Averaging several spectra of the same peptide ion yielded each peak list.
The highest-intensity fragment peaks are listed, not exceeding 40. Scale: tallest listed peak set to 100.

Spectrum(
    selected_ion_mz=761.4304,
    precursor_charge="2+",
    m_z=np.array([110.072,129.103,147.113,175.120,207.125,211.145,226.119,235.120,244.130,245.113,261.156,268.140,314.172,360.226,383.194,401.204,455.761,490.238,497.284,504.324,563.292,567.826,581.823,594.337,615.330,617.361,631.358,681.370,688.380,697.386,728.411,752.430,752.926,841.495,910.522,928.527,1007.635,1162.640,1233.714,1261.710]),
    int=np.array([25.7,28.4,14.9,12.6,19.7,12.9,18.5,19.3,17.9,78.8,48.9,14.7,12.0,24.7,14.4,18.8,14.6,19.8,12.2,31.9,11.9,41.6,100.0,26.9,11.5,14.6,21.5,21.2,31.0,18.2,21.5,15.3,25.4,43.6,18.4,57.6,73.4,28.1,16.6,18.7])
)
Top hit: E[Glu->pyro-Glu]RFTVLISPHVNK
Conf.: confident, 99%
Monoisotopic mass: 1520.8463 Da
Matched intensity: 65%
Peak identities: [(110.072, "immonium H"), (129.103, "y1-H2O+"), (147.113, "y1+"), (207.125, "internal PH-CO"), (235.120, "internal PH"), (244.130, "y2-NH3+"), (261.156, "y2+"), (268.140, "b2+"), (360.226, "y3+"), (455.761, "b8-H2O++"), (497.284, "y4+"), (581.823, "b10++"), (594.337, "y5+"), (615.330, "b5+"), (631.358, "b11++"), (681.370, "y6+"), (688.380, "b12++"), (728.411, "b6+"), (752.430, "precursor-H2O++"), (752.926, "precursor-NH3++"), (841.495, "b7+"), (910.522, "b8-H2O+"), (928.527, "b8+"), (1162.640, "b10+"), (1233.714, "a11+"), (1261.710, "b11+")]

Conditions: The biological material was derived from Escherichia coli. Precursor fragmentation: HCD.